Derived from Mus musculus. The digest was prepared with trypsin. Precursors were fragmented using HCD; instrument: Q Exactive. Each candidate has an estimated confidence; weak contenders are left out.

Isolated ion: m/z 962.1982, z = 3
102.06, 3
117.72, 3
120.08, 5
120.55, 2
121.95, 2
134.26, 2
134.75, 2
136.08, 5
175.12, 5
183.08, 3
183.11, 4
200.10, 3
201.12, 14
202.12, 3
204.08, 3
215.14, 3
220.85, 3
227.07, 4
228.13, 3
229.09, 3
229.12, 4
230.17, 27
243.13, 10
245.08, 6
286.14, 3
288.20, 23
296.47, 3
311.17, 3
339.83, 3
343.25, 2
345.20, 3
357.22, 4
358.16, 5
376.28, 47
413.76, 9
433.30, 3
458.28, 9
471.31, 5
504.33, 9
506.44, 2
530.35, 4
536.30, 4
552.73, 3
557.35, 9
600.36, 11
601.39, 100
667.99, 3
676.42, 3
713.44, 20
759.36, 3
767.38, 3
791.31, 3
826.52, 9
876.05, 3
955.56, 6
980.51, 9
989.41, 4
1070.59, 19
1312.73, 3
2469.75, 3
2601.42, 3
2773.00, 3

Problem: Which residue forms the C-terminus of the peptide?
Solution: K, lysine.

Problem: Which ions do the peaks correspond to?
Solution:
601.39,y3
376.28,y1
230.17,intact tag
713.44,b4
1070.59,b7
201.12,int VT
600.36,b3
243.13,int EI
826.52,b5
504.33,y2
955.56,b6
245.08,int ED
471.31,b2
358.16,int IED
229.12,int DL
227.07,int ED-18
183.11,int VT-18
102.06,Imm-E
200.10,int AQ
228.13,int QV
215.14,int EI-28
343.25,b1

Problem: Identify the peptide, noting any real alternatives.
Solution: (+229.16)-IQEIIEDLEAQVTVEC(+57.02)AIPQK(+229.16)
Probability correct: 0.99

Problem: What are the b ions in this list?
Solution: b1, b2, b3, b4, b5, b6 and b7.

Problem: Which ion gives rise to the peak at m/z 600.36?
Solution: For m/z 600.36, the assignment is b3: the first 3 residues (IQE), charge 1+.

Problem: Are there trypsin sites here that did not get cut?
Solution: No missed sites.